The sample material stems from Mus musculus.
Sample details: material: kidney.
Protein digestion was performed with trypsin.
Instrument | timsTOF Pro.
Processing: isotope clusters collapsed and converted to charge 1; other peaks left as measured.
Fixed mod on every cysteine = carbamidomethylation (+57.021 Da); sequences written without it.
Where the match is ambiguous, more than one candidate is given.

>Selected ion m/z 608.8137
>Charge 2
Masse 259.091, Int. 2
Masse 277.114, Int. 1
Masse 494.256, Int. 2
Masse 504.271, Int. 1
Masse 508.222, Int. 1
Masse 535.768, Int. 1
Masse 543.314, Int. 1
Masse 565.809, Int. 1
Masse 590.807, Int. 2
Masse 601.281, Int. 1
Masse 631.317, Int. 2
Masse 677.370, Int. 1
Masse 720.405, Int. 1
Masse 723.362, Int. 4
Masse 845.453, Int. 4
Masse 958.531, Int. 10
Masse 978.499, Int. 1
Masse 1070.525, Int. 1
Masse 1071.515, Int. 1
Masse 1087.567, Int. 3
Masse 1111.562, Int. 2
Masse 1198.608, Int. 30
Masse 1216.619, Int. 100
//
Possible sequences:
#1 EELK(+86.04)HFEAK 0.90
Modifications: hydroxyisobutyrylation on K4 | Elemental formula: C55H85N13O18 | Calculated monoisotopic mass: 1215.6136 Da | Cleavages seen: 6 of 8 | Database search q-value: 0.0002 | Precursor neutral mass: 1215.613 Da | Stretches of unproven order: F6-A8
Identified fragments: [(1216.62, "p"), (958.53, "y7"), (723.36, "b5"), (845.45, "y6"), (1087.57, "y8"), (631.32, "y5"), (259.09, "b2"), (494.26, "y4"), (535.77, "b8++"), (1070.53, "b8")]